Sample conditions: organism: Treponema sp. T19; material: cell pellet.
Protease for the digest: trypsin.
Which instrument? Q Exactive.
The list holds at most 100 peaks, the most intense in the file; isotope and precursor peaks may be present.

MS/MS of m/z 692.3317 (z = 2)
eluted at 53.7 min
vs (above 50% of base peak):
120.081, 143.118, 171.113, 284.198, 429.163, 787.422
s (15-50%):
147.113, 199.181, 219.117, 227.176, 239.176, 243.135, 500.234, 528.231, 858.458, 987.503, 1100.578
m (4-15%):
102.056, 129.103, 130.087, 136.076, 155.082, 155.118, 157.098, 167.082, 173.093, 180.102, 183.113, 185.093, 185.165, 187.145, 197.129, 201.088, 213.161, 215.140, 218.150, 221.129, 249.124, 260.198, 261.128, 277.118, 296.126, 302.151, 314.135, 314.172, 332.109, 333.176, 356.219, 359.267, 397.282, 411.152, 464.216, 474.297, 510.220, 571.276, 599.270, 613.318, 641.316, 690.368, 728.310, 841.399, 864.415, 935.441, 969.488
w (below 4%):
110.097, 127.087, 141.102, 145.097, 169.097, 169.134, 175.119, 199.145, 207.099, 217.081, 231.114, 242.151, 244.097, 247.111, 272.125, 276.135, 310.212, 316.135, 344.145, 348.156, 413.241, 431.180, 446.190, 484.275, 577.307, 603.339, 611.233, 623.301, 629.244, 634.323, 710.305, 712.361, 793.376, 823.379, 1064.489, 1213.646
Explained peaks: y1 +K = 147.11; y2 +A = 218.15; y3 +D = 333.18; y4 +M = 464.22; y5 +L = 577.31; y7 +SE = 793.38; y8 +A = 864.42; y9 +A = 935.44; y10 +E = 1064.49; b2 +AT = 173.09; y1-H2O = 129.10; y1-NH3 = 130.09; b2-H2O = 155.08; b3-H2O = 302.15; a2 = 145.10; immonium E = 102.06; immonium F = 120.08
ID: ATFEAASELMDAK, 90%
Modified residues: none
Molecular formula: C59H94N14O22S
Theoretical neutral mass: 1382.6388 Da
Precursor error: +7.3 ppm
Share of listed intensity explained: 13%
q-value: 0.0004
From protein: Small ribosomal subunit protein uS5 (rpsE, A0AA87NSF2)
Position in protein: 146-158
Neutral mass: 1382.649 Da
Residues the ladder does not order: A1-T2, S7-E8